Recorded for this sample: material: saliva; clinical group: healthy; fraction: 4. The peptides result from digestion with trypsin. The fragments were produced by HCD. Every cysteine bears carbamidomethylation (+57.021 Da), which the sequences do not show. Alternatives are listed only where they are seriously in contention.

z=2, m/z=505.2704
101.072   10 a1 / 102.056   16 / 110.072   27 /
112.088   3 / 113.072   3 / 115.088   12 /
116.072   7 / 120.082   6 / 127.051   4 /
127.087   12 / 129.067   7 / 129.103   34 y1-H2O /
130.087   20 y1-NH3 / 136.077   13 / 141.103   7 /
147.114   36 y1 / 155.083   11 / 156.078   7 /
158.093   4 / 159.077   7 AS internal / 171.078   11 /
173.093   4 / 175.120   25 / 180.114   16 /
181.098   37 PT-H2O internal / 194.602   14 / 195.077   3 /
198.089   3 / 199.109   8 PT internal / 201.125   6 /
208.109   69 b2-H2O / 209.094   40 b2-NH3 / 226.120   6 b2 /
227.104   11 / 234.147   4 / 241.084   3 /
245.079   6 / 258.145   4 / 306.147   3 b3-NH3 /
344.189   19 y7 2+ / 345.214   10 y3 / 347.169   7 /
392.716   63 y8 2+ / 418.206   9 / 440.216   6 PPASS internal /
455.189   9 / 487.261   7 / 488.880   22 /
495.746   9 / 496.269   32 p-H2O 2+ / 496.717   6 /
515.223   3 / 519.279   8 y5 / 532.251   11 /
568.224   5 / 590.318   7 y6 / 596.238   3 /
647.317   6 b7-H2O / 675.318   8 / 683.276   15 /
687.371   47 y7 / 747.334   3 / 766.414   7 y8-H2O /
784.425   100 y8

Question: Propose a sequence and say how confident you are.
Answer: QPPPASSPTK (almost certain, 99%)

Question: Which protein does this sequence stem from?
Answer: Beta/gamma crystallin domain-containing protein 1 (CRYBG1, Q9Y4K1), residues 505 to 514.

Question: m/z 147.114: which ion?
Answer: The peak at m/z 147.114 is y1: the last residue (K), charge 1+.

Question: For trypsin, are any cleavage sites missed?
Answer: None present.